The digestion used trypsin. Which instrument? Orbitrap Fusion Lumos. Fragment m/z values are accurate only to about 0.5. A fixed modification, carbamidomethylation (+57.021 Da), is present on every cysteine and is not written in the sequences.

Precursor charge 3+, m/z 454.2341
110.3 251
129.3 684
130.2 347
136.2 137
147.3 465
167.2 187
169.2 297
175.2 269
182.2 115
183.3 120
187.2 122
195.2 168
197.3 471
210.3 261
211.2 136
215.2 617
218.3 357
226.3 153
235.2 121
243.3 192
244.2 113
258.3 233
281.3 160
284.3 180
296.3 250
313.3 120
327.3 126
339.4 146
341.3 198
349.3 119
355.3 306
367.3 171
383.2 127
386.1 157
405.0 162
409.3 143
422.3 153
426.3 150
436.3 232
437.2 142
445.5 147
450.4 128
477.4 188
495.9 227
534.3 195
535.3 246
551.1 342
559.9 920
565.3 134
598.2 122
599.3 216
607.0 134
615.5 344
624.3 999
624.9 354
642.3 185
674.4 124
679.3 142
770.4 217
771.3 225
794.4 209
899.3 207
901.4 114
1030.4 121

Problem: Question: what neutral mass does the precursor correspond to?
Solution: In daltons, 1359.680, from (m/z − 1.00728) × 3.

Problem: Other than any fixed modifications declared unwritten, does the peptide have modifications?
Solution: Modifications to report: none.

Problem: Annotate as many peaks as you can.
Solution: [(147.3, "y1+ +K"), (218.3, "y2+ +A"), (349.3, "y3+ +M"), (175.2, "y3++"), (477.4, "y4+ +Q"), (495.9, "y8++"), (559.9, "y9++ +Q"), (624.3, "y10++ +E"), (243.3, "b2+ +LE"), (615.5, "y10-H2O++"), (215.2, "a2+")]

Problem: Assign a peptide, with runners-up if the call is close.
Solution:
#1 LEQLREDQMAK (prob. 99%)